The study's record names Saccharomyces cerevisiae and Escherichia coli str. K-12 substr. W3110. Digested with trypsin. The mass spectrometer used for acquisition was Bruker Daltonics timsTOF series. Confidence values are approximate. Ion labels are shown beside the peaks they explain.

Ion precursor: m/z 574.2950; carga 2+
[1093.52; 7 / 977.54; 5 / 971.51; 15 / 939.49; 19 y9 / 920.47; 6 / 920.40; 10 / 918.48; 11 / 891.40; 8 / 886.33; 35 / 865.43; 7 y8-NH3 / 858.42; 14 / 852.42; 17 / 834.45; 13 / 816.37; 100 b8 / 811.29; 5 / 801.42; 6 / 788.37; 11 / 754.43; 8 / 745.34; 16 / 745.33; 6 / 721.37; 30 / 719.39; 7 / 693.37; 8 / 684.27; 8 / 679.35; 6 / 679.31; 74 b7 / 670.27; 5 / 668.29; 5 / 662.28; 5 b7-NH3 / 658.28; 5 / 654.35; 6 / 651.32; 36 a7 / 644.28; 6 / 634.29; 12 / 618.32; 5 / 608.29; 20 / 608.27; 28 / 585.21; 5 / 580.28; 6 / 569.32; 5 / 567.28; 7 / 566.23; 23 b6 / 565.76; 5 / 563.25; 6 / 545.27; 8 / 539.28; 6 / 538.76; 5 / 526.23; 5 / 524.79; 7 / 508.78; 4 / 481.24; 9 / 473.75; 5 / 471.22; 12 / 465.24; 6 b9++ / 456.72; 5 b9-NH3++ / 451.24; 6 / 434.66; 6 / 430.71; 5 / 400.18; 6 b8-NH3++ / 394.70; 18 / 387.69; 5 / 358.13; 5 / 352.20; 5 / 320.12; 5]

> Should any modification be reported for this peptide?
Nope.

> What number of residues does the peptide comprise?
Number of residues: 11.

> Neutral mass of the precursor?
Multiplying (m/z − 1.00728) by 2 gives a neutral mass of 1146.575 Da.

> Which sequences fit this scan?
  AHGGENIHIIS	98%

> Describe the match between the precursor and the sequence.
Since the calculated m/z is 574.2964, the error works out to -2.4 ppm.

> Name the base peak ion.
m/z 816.37: b8, the first 8 residues (AHGGENIH), charge 1+.

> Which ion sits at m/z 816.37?
The peak at m/z 816.37 belongs to b8, i.e. the first 8 residues (AHGGENIH), charge 1+.

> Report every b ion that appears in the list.
b6, b7, b8 and b9.